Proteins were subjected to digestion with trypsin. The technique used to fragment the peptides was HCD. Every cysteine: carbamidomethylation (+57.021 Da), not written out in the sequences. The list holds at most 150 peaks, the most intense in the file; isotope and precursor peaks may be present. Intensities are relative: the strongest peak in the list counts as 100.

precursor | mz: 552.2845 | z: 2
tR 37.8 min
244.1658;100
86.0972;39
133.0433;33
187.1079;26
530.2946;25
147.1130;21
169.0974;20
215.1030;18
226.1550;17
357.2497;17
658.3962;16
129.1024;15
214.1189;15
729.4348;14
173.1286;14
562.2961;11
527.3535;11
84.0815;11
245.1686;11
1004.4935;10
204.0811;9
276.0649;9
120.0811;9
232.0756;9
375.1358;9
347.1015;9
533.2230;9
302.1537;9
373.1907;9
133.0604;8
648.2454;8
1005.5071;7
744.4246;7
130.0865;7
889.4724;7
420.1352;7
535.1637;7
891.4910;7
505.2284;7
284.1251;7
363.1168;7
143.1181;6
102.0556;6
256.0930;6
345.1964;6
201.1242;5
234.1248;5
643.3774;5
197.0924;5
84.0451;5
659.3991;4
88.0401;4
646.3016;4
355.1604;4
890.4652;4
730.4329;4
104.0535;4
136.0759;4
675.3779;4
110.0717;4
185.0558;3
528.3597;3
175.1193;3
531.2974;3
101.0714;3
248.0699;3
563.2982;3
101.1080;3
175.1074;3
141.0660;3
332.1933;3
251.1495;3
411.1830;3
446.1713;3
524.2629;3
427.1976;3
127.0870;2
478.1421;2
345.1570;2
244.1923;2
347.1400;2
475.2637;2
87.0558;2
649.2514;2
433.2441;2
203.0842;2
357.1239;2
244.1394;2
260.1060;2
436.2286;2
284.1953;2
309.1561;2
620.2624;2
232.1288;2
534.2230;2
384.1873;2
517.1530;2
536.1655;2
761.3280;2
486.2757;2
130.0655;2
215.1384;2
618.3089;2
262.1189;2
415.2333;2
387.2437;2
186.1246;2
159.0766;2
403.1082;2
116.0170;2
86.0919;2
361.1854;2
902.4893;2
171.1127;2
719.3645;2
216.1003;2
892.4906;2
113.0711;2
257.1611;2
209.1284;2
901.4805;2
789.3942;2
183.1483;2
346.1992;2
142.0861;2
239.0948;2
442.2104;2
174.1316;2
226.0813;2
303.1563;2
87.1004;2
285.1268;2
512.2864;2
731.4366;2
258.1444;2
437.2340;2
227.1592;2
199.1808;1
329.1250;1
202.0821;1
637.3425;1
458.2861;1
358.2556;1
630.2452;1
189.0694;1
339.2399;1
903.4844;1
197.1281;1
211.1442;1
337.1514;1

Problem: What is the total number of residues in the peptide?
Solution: The peptide has 10 residues.

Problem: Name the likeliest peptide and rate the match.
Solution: VDCAMGIIPK
Reliability: high

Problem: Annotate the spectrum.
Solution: 244.1658 y2, 86.0972 imm L/I, 133.0433 imm C(cam), 187.1079 a2, 147.1130 y1, 215.1030 b2, 226.1550 y2-H2O, 357.2497 y3, 658.3962 y6, 129.1024 y1-H2O, 729.4348 y7, 527.3535 y5, 84.0815 imm K-NH3, 245.1686 y2 iso1, 1004.4935 y9, 204.0811 CA-CO internal, 276.0649 DC internal, 232.0756 CA internal, 375.1358 b3, 347.1015 DCA internal, 302.1537 MGI internal, 373.1907 AMGI internal, 130.0865 y1-NH3, 889.4724 y8, 420.1352 CAMG internal, 363.1168 CAM internal, 143.1181 GI-CO internal, 197.0924 b2-H2O, 659.3991 y6 iso1, 88.0401 imm D, 730.4329 y7 iso1, 104.0535 imm M, 528.3597 y5 iso1, 248.0699 DC-CO internal, 101.1080 imm K, 446.1713 b4, 478.1421 DCAM internal, 347.1400 a3, 203.0842 AM internal, 357.1239 b3-H2O, 260.1060 AMG internal, 284.1953 GII internal, 171.1127 GI internal, 183.1483 IP-CO internal, 303.1563 MGI internal iso1, 87.1004 imm L/I iso1, 731.4366 y7 iso2, 227.1592 y2-H2O iso1, 358.2556 y3 iso1, 189.0694 MG internal, 339.2399 y3-H2O, 211.1442 IP internal
Probably co-isolated: VNFTLPTGQK, charge 2, m/z 552.81; its peaks: 214.1189 b2, 332.1933 y3, 361.1854 b3, 433.2441 y4, 530.2946 y5, 643.3774 y6, 744.4246 y7, 891.4910 y8